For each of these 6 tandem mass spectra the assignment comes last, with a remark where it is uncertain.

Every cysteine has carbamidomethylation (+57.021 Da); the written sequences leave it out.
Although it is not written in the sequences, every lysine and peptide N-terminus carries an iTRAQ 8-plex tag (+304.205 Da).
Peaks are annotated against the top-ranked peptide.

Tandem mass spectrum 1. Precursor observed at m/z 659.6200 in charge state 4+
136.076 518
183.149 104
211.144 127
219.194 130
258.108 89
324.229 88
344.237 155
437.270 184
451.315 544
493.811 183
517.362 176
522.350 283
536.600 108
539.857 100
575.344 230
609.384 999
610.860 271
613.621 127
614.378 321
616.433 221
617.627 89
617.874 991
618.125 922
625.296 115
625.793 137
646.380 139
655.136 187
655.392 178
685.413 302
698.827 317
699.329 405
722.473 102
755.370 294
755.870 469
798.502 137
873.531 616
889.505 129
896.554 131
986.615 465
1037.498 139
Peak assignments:
y1+ 451.315
y2+ 522.350
y3+ 609.384
y4+ 722.473
b2+ 517.362
b3+ 616.433
b6+ 873.531
b7+ 986.615
internal-AAD 258.108
imm. Y 136.076
Ranking:
  VLVAADLYAAAFSDNSISAK isolated at M+1: 80%
  VLVAADLYAAAFSDN(+0.98)SISAK: 10%

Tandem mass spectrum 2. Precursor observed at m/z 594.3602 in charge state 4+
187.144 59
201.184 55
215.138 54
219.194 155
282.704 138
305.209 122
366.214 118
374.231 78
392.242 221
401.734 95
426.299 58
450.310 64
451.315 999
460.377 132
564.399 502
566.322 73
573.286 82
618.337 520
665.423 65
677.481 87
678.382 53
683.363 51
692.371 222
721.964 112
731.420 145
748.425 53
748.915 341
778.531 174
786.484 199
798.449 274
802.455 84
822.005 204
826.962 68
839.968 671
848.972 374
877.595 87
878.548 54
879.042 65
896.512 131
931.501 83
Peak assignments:
y1+ 451.315
y2+ 564.399
y2++ 282.704
y3+ 677.481
y4+ 778.531
y5+ 877.595
y9++ 665.423
y10++ 721.964
y11++ 786.484
y12++ 822.005
y13++ 878.548
b1+ 392.242
b3+ 618.337
b4+ 731.420
b5+ 802.455
b6+ 931.501
b10++ 692.371
b11++ 748.915
b12++ 798.449
b13++ 848.972
b10-H2O++ 683.363
b13-H2O++ 839.968
b14-H2O++ 896.512
internal-LT-CO 187.144
internal-LT 215.138
cleaved tag 305.209
y13++ M+1 879.042
Ranking:
  SPELAELTTHLVTLLK isolated at M+1: 99%
Calculated monoisotopic mass: 2372.4140 Da | Bond coverage: 12 of 15

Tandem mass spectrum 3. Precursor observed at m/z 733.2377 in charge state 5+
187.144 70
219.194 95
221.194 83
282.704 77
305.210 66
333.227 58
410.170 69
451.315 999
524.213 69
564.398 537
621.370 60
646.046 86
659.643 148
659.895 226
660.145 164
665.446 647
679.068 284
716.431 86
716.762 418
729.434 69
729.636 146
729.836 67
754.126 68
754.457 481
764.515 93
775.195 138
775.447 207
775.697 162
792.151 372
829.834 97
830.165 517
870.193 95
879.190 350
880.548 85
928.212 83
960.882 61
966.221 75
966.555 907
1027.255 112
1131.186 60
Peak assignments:
y1+ 451.315
y2+ 564.398
y2++ 282.704
y3+ 665.446
y3++ 333.227
y4+ 764.515
b5++ 621.370
b8+++ 646.046
b9+++ 679.068
b10+++ 716.762
b11++ 1131.186
b11+++ 754.457
b12+++ 792.151
b13+++ 830.165
b14+++ 879.190
b15+++ 928.212
b16+++ 966.555
parent-H2O^5 729.434
parent-NH3^5 729.636
internal-FDF 410.170
internal-NFFD 524.213
cleaved tag 305.210
parent-NH3^5 M+1 729.836
Ranking:
  KLEFDFDKVLLLNFFDVTLK isolated at M+1: 75%
  KLEFDFDKVLLLN(+0.98)FFDVTLK: 25%

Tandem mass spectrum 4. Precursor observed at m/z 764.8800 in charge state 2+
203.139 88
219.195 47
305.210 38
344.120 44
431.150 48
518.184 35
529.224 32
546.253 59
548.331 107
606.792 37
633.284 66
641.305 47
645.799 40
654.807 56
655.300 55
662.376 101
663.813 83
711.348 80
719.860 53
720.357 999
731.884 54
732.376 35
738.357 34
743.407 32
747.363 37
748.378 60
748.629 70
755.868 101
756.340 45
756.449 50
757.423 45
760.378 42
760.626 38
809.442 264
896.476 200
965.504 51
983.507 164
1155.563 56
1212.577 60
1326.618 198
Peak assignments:
y2+ 203.139
y6+ 546.253
y7+ 633.284
b3+ 548.331
b4+ 662.376
b5+ 809.442
b6+ 896.476
b7+ 983.507
b9+ 1155.563
b10+ 1212.577
b11+ 1326.618
y6-NH3+ 529.224
b7-H2O+ 965.504
parent-H2O++ 755.868
internal-N(+0.98)GGN 344.120
cleaved tag 305.210
Ranking:
  GSVNFSSN(+0.98)GGNLA: 85%
Calculated monoisotopic mass: 1527.7472 Da | Mass error: -1.1 ppm | Bond coverage: 8 of 12

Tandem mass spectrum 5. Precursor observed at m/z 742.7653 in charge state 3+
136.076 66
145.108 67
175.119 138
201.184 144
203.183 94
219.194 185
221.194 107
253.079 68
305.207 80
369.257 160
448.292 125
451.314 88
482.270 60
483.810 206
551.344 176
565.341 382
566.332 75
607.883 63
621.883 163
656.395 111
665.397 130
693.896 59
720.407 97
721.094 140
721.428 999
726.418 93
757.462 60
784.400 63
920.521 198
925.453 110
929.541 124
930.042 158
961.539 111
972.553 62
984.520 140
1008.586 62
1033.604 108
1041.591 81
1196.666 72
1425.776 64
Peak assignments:
y1+ 175.119
y6+ 784.400
y8+ 984.520
b1++ 369.257
b3++ 448.292
b4++ 483.810
b5++ 565.341
b6++ 621.883
b7++ 665.397
b9++ 757.462
b11++ 920.521
b7-H2O++ 656.395
b12-NH3++ 961.539
imm. Y 136.076
Ranking:
  KGTAYISIAM(+31.99)YVIR: 85%
Calculated monoisotopic mass: 2225.2703 Da | Mass error: +1.7 ppm | Bond coverage: 10 of 13

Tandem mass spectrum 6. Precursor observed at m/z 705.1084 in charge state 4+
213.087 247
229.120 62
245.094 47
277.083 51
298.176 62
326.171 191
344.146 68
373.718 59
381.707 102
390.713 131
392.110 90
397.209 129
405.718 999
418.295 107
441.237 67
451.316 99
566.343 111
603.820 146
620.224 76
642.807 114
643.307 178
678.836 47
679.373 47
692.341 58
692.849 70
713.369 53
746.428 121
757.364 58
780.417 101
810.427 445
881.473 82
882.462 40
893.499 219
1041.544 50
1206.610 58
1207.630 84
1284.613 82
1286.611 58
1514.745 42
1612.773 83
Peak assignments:
y1+ 451.316
y2+ 566.343
y3+ 713.369
y4+ 810.427
y4++ 405.718
y5+ 881.473
y5++ 441.237
y8++ 603.820
b1+ 418.295
b8+ 1284.613
y4-CH4SO+ 746.428
y4-CH4SO++ 373.718
y4-NH3++ 397.209
internal-PD 213.087
internal-PM(+15.99) 245.094
internal-EVP 326.171
internal-EDV 344.146
Ranking:
  IMNTIM(+31.99)EDVEVPDIAPM(+15.99)DK: 20%
  IM(+31.99)NTIMEDVEVPDIAPM(+15.99)DK: 15%

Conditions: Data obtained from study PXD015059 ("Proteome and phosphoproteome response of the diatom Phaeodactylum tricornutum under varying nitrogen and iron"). The sample originates from Phaeodactylum tricornutum. The digestion used trypsin. Run on LTQ Orbitrap Velos.